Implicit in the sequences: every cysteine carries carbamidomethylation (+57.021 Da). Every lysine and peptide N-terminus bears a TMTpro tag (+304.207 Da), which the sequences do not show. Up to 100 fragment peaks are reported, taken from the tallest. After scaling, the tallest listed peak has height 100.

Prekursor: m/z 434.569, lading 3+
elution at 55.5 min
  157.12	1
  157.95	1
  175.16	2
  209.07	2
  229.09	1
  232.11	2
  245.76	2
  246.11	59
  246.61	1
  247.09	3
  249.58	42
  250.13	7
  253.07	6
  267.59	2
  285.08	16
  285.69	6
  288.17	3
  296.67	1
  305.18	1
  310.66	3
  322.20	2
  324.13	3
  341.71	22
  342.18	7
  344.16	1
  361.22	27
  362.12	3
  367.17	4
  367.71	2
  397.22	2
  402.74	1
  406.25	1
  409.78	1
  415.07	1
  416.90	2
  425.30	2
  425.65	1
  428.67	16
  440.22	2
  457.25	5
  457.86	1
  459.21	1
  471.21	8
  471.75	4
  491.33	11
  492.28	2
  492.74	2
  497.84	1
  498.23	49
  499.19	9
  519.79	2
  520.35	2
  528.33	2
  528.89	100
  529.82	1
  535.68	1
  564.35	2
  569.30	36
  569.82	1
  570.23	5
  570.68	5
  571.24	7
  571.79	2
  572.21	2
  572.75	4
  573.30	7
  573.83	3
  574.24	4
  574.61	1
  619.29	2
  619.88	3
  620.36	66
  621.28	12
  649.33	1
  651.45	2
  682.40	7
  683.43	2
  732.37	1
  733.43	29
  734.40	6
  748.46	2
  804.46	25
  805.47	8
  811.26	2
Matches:
- EWLAHEGR 55%
- ELWAHEGR 20%
The peaks leave doubt about the order of one residue pair.
Observed mass: 1300.685 Da
Explained peaks, taking the likeliest candidate: b2 = 620.36, y4 = 498.23, y4(2+) = 249.58, y5 = 569.30, b3 = 733.43, y3 = 361.22, b4 = 804.46, y6(2+) = 341.71, y5(2+) = 285.08, prec-18(3+) = 428.67, b2 isotope = 621.28, y4 isotope = 499.19, b5(2+) = 471.21, b4 isotope = 805.47, y6 = 682.40, b3 isotope = 734.40, y3 isotope = 362.12, b7(2+) = 564.35, y1 = 175.16, y2 = 232.11, y6 isotope = 683.43

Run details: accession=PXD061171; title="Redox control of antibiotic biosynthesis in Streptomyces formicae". Taxonomy: Streptomyces formicae. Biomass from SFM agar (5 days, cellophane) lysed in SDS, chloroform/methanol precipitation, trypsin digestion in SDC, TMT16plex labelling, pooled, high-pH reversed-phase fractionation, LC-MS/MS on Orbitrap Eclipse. Sample conditions: material: whole-cell biomass; medium: SFM agar; time: 5 days growth. Protease used: trypsin. Tandem mass spectra were obtained on Orbitrap Eclipse by means of CID fragmentation. Fragment masses are of low resolution, good to about 0.5 m/z.